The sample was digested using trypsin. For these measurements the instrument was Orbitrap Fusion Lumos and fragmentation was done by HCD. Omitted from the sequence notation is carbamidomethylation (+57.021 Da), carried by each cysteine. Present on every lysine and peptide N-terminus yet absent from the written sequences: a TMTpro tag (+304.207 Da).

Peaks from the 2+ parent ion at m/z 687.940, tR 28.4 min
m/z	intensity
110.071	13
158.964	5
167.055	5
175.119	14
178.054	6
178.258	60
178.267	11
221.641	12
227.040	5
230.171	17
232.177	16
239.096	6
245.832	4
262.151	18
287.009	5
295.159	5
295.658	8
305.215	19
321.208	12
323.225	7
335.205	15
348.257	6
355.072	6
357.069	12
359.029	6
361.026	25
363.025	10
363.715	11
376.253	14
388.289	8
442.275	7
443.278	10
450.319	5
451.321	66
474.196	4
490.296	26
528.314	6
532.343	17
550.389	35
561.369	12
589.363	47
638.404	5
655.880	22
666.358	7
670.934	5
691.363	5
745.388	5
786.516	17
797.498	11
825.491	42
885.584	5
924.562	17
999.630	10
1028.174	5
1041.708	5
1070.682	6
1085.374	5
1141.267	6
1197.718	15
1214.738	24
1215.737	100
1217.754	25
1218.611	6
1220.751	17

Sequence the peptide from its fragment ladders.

The precursor is at m/z 687.940, its charge is 2+, and its neutral mass is 1373.865 Da.

Stepping through the y ions from the C-terminus, beginning from water plus a proton (19.018):
y1 451.321: +432.303 = K(+304.21)
y2 550.389: +99.068 = V
y4 786.516: +236.127 = a gap (could be H + V, in either order)
y5 885.584: +99.068 = V
y6 999.630: +114.046 = N
Remaining mass between the last y ion and MH+: 375.24 = A with the terminal +304.21

The b series goes from the N-terminus, and its starting value is a proton (1.007):
b1 376.253: +375.246 = A with the terminal +304.21
b2 490.296: +114.043 = N
b3 589.363: +99.067 = V
b5 825.491: +236.128 = a gap (could be H + V, in either order)
b6 924.562: +99.071 = V
Step from the last b ion to MH+ less water: 432.30 = K(+304.21)

Result: ANV[gap 236.128]VK, incomplete where a mass is shown.

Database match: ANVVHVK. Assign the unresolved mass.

- VH: calculated 236.127, observed 236.128
Peptide mass: 1373.864 Da (calculated).

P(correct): 95%
Peaks accounted for:
110.071 → Imm-H
305.215 → cleaved tag
348.257 → a1
376.253 → b1
451.321 → y1
490.296 → b2
550.389 → y2
561.369 → a3
589.363 → b3
786.516 → y4
797.498 → a5
825.491 → b5
885.584 → y5
924.562 → b6
999.630 → y6